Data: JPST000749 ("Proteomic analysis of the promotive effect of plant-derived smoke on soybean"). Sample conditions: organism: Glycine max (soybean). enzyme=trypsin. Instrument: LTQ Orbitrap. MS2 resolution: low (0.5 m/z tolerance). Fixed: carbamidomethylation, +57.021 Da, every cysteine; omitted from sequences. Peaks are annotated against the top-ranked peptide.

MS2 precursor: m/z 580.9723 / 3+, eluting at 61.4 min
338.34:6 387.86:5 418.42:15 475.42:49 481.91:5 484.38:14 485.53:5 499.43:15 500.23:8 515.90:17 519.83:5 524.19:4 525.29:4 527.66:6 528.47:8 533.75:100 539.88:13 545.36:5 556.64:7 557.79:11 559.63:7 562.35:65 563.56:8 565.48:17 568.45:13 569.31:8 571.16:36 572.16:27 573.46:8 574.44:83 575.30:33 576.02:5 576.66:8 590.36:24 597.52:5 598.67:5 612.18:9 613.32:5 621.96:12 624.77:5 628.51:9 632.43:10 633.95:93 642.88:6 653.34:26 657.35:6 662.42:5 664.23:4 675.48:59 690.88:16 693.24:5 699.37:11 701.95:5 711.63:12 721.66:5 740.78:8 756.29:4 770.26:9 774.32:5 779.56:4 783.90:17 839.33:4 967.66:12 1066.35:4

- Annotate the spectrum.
  418.42 -> y3 | 475.42 -> y4 | 562.35 -> y5 | 675.48 -> y6 | 338.34 -> y6^2 | 387.86 -> y7^2 | 515.90 -> y9^2 | 565.48 -> y10^2 | 621.96 -> y11^2 | 499.43 -> b5 | 711.63 -> b7 | 967.66 -> b9 | 484.38 -> b9^2 | 533.75 -> b10^2 | 590.36 -> b11^2 | 633.95 -> b12^2 | 690.88 -> b14^2 | 783.90 -> b15^2 | 545.36 -> y5-NH3

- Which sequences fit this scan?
  SGPQELVQQVLSGGWR
ID confidence: 99%